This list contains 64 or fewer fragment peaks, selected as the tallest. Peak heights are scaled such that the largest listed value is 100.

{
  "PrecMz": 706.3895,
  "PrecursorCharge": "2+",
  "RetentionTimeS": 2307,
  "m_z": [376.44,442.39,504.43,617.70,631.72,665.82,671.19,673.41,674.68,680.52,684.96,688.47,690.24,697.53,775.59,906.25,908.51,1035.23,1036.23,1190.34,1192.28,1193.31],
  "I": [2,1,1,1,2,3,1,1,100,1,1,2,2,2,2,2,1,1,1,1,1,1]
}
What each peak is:
376.44,y1 +K(tmt)
504.43,y2 +Q
688.47,y4 +AL
908.51,b6
697.53,parent-18^2
Interpretation: (tmt)-M(ox)EMSALQK(tmt) (fairly confident, 85%)
Modifications: a TMT 6/10/11-plex tag on the N-terminus, oxidation on M1 and a TMT 6/10/11-plex tag on K8
Chemical formula: C54[13C]8H108N12[15N]2O18S2
Precursor error: +2.0 ppm
Share of listed intensity explained: 7%
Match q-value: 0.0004
Taxon: Homo sapiens
Measured neutral mass: 1410.764 Da

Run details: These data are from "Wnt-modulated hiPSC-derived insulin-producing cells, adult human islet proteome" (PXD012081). Derived from Homo sapiens. Conditions of this sample: run type: fraction series; material: hiPSC-derived pancreatic endocrine cells and adult pancreatic islets (mixed in TMT pool); extract: basic pH reversed-phase peptide fraction. Protein digestion was performed with trypsin. The peptide ions were fragmented by CID; the mass spectrometer was Orbitrap Fusion. Expect fragment mass errors of up to 0.5 m/z.